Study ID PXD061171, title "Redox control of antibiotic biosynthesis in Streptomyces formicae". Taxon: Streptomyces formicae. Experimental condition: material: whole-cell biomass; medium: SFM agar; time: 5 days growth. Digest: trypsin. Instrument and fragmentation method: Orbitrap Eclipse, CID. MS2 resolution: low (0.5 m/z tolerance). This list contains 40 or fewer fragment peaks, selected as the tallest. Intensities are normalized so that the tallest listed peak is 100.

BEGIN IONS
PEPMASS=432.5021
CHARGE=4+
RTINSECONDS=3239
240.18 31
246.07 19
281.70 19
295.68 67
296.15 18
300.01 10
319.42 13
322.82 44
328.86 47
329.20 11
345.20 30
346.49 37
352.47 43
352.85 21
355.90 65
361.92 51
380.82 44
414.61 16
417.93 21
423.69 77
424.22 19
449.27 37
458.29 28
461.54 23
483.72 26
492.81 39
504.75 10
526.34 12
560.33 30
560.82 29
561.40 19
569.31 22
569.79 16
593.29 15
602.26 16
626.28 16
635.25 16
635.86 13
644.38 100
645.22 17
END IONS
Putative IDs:
  (tmtpro)-REGIHSVGELVAR (confidence 99%)
Mods: a TMTpro tag on the N-terminus | Precursor error: -1.0 ppm | Explained intensity: 35% | Backbone bonds with an ion: 7 of 12 | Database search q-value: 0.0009 | From protein: DNA-directed RNA polymerase subunit alpha (rpoA, A0A291QDG2) | Residues: 266-278 | Species: Streptomyces formicae | Residues whose order the peaks leave open: R1-E2, G3-H5, G8-E9, A12-R13
Matched peaks:
246.07 → y2
345.20 → y3
458.29 → y4
644.38 → y6
322.82 → y6++
295.68 → b2++
449.27 → b5++
492.81 → b6++
635.25 → b9++
569.31 → y11++ or y5-H2O
645.22 → y6 isotope